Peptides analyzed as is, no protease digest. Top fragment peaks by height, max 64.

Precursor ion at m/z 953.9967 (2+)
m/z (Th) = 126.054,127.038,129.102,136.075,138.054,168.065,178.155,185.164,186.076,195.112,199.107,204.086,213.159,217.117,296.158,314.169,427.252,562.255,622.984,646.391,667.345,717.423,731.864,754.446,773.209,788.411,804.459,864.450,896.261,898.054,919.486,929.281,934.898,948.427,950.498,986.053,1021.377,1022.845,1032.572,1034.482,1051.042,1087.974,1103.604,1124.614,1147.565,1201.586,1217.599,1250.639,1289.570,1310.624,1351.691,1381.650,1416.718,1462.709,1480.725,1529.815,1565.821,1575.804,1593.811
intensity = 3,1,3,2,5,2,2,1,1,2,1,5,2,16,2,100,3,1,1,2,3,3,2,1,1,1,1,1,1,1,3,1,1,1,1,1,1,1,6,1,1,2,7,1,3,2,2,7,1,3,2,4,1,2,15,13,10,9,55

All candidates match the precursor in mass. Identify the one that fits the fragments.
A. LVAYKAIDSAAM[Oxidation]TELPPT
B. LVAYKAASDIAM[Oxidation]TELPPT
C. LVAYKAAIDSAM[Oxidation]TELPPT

B
b and y ion matches: 11 for A, 14 for B and 12 for C.

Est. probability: 0.99
Peaks accounted for: imm(Y) = 136.075, a2 = 185.164, int(PP) = 195.112, y2-H2O = 199.107, b2 = 213.159, y2 = 217.117, y3-H2O = 296.158, y3 = 314.169, y4 = 427.252, b6 = 646.391, b13-H2O++ = 667.345, b7 = 717.423, b14-H2O++ = 731.864, b15-H2O++ = 788.411, b8 = 804.459, b9 = 919.486, b10 = 1032.572, b11 = 1103.604, b12 = 1250.639, b13 = 1351.691, b14-H2O = 1462.709, b14 = 1480.725, b15-CH4SO = 1529.815, a15 = 1565.821, b15-H2O = 1575.804, b15 = 1593.811